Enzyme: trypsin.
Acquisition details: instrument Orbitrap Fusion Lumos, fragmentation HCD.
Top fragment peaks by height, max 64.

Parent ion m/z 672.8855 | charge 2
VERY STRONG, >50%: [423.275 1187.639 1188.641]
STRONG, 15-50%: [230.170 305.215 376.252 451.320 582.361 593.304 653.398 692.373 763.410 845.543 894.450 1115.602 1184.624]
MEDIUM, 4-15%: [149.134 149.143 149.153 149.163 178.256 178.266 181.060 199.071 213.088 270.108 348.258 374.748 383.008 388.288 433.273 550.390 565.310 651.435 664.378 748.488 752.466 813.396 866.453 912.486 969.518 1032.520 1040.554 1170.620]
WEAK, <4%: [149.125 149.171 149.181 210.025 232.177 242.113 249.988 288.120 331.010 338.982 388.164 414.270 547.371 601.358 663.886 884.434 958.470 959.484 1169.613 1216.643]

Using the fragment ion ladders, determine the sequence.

Precursor record: m/z 672.8855 | charge 2+ | neutral mass 1343.756 Da.

y ions read from the C-terminal end; the starting point is water plus a proton (19.018):
y1 451.320: +432.302 = K(+304.21)
y2 582.361: +131.041 = M
y3 653.398: +71.037 = A
y4 752.466: +99.068 = V
y6 969.518: +217.052 = possibly C(+57.02) + G
From the final y ion to the full peptide (MH+): 375.25 = A with the terminal +304.21

b ladder (N-terminus first), start = proton (1.007):
b1 376.252: +375.245 = A with the terminal +304.21
b2 433.273: +57.021 = G
b3 593.304: +160.031 = C(+57.02)
b4 692.373: +99.069 = V
b5 763.410: +71.037 = A
b6 894.450: +131.040 = M
From the final b ion to the full peptide (MH+, water subtracted): 432.30 = K(+304.21)

(tmtpro)-AGC(cam)VAMK(tmtpro) is the matched peptide, and its calculated mass is 1343.755 Da.

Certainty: 0.99
Annotated peaks: 305.215 -> intact tag | 348.258 -> a(1) | 376.252 -> b(1) | 388.164 -> int GC(cam)VA | 433.273 -> b(2) | 451.320 -> y(1) | 565.310 -> a(3) | 582.361 -> y(2) | 593.304 -> b(3) | 653.398 -> y(3) | 663.886 -> precursor-H2O++ | 664.378 -> precursor-NH3++ | 692.373 -> b(4) | 752.466 -> y(4) | 763.410 -> b(5) | 866.453 -> a(6) | 894.450 -> b(6) | 969.518 -> y(6)